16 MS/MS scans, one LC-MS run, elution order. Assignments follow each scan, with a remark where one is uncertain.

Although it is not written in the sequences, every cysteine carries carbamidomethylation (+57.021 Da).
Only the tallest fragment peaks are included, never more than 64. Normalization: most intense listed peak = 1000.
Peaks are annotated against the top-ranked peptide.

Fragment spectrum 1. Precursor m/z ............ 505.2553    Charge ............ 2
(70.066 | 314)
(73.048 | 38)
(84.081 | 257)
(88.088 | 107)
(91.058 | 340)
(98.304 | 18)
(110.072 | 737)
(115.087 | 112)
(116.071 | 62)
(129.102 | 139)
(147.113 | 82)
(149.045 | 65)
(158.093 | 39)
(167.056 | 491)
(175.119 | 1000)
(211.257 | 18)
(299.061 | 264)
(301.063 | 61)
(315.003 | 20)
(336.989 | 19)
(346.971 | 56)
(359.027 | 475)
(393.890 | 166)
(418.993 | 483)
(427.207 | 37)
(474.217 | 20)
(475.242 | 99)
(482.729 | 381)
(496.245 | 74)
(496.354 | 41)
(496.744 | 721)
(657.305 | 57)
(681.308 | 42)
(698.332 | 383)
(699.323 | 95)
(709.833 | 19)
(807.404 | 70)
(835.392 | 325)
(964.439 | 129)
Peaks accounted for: none made
Match: none found

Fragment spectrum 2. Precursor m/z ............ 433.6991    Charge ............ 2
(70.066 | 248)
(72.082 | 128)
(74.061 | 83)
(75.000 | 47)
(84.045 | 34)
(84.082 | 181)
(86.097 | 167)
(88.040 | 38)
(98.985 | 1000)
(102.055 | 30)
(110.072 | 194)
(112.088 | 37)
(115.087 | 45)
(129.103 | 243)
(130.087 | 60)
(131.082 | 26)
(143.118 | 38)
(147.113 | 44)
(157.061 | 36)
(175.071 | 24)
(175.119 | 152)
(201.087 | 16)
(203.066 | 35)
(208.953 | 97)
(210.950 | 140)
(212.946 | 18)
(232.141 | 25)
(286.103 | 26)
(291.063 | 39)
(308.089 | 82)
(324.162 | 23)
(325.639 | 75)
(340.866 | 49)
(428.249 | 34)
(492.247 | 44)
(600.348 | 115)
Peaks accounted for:
70.066,Imm-P
74.061,Imm-T
84.082,Imm-K-NH3
88.040,Imm-D
129.103,y(1)-H2O
130.087,y(1)-NH3
147.113,y(1)
175.071,a(2)
203.066,b(2)
286.103,b(3)-H2O
324.162,y(6)-NH3(2+)
428.249,y(4)-CH4SO
492.247,y(4)
Match: SDTAPTM[Oxidation]K
ID confidence: 60%
Other possibilities: something unlisted [40%]

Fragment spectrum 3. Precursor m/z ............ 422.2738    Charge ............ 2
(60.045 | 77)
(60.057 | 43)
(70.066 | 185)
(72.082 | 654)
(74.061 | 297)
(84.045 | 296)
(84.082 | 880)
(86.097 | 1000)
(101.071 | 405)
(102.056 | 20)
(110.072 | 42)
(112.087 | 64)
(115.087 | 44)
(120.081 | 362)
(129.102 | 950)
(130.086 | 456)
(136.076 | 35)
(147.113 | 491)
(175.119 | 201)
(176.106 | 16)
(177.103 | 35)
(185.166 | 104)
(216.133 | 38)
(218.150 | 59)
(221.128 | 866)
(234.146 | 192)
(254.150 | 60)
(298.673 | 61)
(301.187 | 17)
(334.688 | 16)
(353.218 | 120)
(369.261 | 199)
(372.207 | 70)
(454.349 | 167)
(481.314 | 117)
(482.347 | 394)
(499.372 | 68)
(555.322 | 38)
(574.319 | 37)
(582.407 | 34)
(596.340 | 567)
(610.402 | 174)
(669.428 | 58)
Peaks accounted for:
60.045,Imm-S
72.082,Imm-V
84.045,Imm-Q-NH3
84.082,Imm-K-NH3
86.097,Imm-L/I
101.071,Imm-Q
112.087,Imm-R-NH3
129.102,y(1)-H2O
130.086,y(1)-NH3
147.113,y(1)
216.133,y(2)-H2O
234.146,y(2)
369.261,b(3)
454.349,a(4)
482.347,b(4)
582.407,a(5)
610.402,b(5)
669.428,y(6)-H2O
Match: RVLIQSK
ID confidence: 65%
Other possibilities: something unlisted [35%]

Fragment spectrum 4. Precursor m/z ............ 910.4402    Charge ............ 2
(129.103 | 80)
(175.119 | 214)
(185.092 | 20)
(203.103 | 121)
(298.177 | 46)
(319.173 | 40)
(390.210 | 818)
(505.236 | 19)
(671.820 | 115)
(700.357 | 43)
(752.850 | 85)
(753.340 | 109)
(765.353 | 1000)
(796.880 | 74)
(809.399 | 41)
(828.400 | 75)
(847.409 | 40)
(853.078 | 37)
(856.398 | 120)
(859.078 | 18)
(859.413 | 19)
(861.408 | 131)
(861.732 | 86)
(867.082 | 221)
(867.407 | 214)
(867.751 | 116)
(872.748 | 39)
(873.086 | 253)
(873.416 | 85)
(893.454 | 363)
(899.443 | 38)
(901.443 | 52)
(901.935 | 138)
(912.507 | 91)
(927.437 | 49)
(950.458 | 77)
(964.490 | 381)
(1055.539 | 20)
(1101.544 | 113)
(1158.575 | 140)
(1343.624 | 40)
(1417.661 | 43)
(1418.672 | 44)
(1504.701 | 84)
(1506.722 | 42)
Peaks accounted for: none made
Match: no confident match

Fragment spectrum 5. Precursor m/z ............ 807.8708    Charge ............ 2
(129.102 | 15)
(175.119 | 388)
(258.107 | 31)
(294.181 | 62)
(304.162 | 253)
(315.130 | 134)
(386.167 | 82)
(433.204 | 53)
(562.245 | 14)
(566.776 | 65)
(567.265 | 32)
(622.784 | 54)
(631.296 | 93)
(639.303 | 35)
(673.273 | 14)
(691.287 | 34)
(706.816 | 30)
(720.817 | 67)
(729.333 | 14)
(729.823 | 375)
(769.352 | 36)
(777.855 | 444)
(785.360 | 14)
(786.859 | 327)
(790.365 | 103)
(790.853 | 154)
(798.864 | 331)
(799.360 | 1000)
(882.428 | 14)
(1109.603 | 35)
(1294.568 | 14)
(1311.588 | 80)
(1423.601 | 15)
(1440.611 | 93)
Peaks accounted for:
175.119,y(1)
304.162,y(2)
433.204,y(3)
562.245,y(4)
566.776,y(8)(2+)
622.784,y(9)-NH3(2+)
631.296,y(9)(2+)
639.303,b(5)
673.273,y(5)-H2O
691.287,y(5)
720.817,b(11)(2+)
798.864,parent-H2O(2+)
799.360,parent-NH3(2+)
1294.568,b(10)-NH3
1311.588,b(10)
1423.601,b(11)-NH3
1440.611,b(11)
Match: [Gln->pyro-Glu]-QLEEREREEEER
ID confidence: 99%
Mods: cyclisation to pyroglutamate on the N-terminus
Order taken from the database: Q1-E3, E6-R7

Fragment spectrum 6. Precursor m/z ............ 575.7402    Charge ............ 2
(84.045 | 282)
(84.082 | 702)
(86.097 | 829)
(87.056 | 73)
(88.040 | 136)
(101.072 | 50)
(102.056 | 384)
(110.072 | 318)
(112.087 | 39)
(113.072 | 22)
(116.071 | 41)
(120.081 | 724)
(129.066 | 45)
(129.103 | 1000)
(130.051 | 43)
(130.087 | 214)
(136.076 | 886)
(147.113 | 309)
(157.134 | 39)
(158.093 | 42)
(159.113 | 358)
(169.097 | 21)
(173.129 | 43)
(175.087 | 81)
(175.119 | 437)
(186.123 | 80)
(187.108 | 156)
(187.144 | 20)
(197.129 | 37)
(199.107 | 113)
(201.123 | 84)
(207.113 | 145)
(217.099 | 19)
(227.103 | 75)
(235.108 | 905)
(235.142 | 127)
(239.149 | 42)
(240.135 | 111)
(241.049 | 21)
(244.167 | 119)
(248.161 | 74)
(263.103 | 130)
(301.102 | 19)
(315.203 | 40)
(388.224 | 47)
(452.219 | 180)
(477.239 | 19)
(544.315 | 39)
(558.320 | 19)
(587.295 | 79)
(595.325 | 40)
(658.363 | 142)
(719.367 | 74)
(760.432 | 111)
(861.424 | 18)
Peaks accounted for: none made
Match: none found

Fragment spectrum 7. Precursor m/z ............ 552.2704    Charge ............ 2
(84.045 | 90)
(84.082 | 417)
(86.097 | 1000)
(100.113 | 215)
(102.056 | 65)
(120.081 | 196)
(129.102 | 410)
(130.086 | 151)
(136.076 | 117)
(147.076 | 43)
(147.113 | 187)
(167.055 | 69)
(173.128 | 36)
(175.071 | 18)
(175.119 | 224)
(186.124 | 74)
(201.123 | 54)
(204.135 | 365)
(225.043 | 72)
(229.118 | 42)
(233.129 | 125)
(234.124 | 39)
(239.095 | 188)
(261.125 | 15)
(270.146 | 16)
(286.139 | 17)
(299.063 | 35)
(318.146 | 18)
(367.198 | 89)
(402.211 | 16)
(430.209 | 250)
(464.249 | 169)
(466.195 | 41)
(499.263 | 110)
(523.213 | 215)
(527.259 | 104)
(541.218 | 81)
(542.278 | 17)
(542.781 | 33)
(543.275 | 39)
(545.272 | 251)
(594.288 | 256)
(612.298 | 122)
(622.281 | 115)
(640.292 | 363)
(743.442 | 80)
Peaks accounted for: none made
Match: no peptide assigned

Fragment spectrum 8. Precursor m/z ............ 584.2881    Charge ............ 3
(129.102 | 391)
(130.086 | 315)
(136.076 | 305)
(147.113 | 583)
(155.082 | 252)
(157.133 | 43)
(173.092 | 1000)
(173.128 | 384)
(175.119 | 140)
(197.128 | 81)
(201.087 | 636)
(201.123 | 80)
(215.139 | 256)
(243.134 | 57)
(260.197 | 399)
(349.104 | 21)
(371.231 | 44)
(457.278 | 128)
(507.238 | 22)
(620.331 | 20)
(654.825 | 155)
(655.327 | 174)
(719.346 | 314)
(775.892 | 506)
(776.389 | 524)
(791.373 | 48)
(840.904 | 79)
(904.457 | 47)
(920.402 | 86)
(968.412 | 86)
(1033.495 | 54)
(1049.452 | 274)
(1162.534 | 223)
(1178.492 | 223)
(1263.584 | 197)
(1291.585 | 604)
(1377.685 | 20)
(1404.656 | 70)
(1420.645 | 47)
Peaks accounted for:
129.102,y(1)-H2O
130.086,y(1)-NH3
136.076,Imm-Y
147.113,y(1)
173.092,a(2)
201.087,b(2)
215.139,internal-EL-CO
243.134,internal-EL
260.197,y(2)
371.231,y(3)-H2O
654.825,y(10)(2+)
655.327,y(10)(2+) 13C
719.346,y(11)(2+)
775.892,y(12)(2+)
776.389,y(12)(2+) 13C
Match: AELENYRVEEEEIK
ID confidence: 90%
Mods: none
Order taken from the database: A1-E2, N5-E12

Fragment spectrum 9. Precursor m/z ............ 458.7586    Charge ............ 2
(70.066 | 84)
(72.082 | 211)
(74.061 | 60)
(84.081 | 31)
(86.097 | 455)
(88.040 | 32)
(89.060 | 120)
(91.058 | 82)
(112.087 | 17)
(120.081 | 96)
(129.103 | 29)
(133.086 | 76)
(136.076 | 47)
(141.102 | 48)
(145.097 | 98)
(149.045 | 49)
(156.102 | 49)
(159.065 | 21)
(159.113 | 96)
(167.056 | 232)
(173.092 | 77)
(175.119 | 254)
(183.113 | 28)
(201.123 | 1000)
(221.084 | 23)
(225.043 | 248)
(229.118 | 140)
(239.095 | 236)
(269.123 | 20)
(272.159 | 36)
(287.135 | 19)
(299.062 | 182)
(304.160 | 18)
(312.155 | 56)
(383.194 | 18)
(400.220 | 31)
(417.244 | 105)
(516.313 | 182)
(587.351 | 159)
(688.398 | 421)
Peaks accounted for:
72.082,Imm-V
74.061,Imm-T
86.097,Imm-L/I
88.040,a(1)
112.087,Imm-R-NH3
145.097,internal-TA-CO
173.092,internal-TA
175.119,y(1)
201.123,a(2)
229.118,b(2)
272.159,internal-TAV
287.135,y(2)-NH3
304.160,y(2)
312.155,b(3)-H2O
383.194,b(4)-H2O
400.220,y(3)-NH3
417.244,y(3)
516.313,y(4)
587.351,y(5)
688.398,y(6)
Match: DITAVLER
ID confidence: 98%
Mods: none
Order taken from the database: D1-I2

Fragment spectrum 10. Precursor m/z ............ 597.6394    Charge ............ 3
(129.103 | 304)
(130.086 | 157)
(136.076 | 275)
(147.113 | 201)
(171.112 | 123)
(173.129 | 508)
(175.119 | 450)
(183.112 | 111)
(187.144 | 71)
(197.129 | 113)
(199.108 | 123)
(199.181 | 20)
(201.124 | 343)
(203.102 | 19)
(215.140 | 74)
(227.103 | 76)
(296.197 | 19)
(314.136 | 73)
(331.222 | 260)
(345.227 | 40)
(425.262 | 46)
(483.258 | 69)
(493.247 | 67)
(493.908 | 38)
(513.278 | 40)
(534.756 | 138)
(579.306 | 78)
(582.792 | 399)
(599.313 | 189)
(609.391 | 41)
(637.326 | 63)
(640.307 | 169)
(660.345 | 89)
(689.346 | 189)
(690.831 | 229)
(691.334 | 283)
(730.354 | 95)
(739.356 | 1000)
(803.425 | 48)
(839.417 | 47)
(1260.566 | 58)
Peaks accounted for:
171.112,internal-PT-CO
173.129,a(2)
175.119,y(1)
183.112,b(2)-H2O
199.108,internal-PT
201.124,b(2)
296.197,b(3)-H2O
314.136,internal-PTD
331.222,y(2)
582.792,y(10)(2+)
640.307,y(11)(2+)
690.831,y(12)(2+)
691.334,y(12)(2+) 13C
730.354,y(13)-H2O(2+)
739.356,y(13)(2+)
803.425,y(6)-NH3
839.417,y(15)(2+)
Match: LSIPTDAEGSQVFDRR
ID confidence: 99%
Mods: none
Order taken from the database: A7-D14

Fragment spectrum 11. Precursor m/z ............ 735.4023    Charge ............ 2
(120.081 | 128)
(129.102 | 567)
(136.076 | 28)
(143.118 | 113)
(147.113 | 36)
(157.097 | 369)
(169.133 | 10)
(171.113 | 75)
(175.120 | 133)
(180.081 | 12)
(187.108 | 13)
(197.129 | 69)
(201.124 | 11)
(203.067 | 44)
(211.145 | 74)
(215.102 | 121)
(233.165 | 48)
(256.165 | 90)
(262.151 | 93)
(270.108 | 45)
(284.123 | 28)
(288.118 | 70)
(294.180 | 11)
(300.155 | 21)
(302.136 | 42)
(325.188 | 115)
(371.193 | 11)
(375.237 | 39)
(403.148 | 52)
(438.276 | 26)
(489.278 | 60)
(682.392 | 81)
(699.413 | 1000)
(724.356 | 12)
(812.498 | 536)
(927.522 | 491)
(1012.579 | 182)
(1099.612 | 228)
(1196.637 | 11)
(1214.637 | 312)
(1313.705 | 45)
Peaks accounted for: none made
Match: no peptide assigned

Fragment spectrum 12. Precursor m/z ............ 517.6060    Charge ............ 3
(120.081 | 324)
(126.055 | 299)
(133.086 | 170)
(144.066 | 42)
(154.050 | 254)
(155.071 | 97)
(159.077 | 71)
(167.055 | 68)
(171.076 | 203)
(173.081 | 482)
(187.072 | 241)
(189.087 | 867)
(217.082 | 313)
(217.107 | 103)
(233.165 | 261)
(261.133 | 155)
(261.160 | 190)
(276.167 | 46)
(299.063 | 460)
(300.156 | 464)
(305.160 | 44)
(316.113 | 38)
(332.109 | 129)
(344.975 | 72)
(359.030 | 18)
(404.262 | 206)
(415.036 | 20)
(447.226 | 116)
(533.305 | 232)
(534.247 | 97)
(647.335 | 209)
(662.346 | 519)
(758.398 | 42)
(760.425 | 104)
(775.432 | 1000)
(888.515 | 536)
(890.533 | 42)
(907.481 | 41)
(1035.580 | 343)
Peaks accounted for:
120.081,Imm-F
159.077,internal-DA-CO
187.072,internal-DA
189.087,a(2)
217.082,b(2)
233.165,internal-LF-CO
261.160,internal-LF
300.156,internal-DAL
316.113,internal-EDA
332.109,b(3)
404.262,y(3)
447.226,internal-DALF
533.305,y(4)
662.346,y(5)
758.398,y(6)-NH3
775.432,y(6)
888.515,y(7)
1035.580,y(8)
Match: SEDALFILEETRK
ID confidence: 99%
Mods: none
Order taken from the database: S1-E2, A4-L5, T11-K13

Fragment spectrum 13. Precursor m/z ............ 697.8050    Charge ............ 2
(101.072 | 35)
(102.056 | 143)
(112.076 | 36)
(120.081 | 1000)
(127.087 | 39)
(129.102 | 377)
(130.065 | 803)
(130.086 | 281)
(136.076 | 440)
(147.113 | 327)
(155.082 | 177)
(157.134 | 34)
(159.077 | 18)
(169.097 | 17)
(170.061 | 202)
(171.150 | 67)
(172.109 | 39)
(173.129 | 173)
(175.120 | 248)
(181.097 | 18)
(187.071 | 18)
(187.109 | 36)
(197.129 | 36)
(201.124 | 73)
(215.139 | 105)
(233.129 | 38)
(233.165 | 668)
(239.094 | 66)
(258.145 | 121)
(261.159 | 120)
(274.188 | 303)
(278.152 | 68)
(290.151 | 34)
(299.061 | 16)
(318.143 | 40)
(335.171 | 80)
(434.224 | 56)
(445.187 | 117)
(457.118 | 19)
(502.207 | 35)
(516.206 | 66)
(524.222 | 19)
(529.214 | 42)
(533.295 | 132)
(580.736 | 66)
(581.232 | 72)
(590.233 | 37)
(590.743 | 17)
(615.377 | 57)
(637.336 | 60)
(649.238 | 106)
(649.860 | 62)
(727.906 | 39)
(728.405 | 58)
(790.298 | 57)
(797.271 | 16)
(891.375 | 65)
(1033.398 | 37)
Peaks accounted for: none made
Match: unknown

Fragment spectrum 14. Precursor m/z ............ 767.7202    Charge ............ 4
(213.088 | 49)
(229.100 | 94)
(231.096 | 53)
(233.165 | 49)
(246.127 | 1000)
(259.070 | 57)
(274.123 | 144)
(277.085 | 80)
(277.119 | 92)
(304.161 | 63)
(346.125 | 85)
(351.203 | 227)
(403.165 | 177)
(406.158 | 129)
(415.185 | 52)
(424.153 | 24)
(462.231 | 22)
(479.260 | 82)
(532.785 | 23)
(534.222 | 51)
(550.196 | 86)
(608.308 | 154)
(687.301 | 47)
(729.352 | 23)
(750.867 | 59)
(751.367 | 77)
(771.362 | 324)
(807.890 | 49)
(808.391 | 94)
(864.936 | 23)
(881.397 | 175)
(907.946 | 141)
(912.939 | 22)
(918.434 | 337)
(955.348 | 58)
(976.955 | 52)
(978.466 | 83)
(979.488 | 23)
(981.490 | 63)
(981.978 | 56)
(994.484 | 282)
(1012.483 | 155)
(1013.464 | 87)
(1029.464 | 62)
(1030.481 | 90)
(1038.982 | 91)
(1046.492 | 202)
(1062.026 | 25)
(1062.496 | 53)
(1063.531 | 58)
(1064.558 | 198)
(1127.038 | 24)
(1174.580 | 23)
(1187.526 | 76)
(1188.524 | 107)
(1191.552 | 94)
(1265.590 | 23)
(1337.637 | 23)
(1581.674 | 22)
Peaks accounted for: none made
Match: unknown

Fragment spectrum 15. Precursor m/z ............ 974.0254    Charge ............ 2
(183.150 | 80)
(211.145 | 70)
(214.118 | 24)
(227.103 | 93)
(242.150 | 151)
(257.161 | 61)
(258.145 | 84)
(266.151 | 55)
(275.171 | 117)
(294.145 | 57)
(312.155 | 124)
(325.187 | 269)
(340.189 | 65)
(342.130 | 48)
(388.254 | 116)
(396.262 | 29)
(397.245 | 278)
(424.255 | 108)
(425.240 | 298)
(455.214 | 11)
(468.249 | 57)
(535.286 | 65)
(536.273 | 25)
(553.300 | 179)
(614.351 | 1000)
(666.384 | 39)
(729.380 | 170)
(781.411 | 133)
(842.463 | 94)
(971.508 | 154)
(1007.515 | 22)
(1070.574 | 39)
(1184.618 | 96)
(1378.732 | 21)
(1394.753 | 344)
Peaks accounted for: none made
Match: no confident match

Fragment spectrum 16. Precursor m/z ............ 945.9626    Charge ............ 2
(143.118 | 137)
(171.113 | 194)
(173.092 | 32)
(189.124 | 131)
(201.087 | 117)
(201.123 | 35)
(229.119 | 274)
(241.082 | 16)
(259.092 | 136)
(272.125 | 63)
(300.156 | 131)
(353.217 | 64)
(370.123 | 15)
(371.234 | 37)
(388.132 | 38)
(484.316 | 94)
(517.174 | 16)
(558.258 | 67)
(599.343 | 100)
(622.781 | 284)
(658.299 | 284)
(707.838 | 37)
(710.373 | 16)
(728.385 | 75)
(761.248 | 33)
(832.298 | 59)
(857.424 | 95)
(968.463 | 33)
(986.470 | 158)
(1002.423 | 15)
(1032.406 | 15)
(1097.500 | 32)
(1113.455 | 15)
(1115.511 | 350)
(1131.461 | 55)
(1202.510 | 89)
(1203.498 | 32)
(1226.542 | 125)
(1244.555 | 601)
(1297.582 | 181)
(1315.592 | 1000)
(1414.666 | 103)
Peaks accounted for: none made
Match: unknown

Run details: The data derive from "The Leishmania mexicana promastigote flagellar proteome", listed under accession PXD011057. The sample comes from Leishmania mexicana MHOM/GT/2001/U1103. Calcium shock and shearing, sucrose gradient centrifugation, 1% octylglucoside soluble/insoluble split; SDS-PAGE lanes cut into eight gel slices, TCEP/iodoacetamide, PNGase F deglycosylation, trypsin digestion, C18 desalting; Ultimate 3000 RSLCnano coupled to Q Exactive Orbitrap. Experimental condition: run type: fraction series; time: promastigote stage; material: deflagellated cell bodies; extract: detergent-soluble (1% octylglucoside supernatant); fraction: gel slice 3. Digested with trypsin. Data were collected on Q Exactive.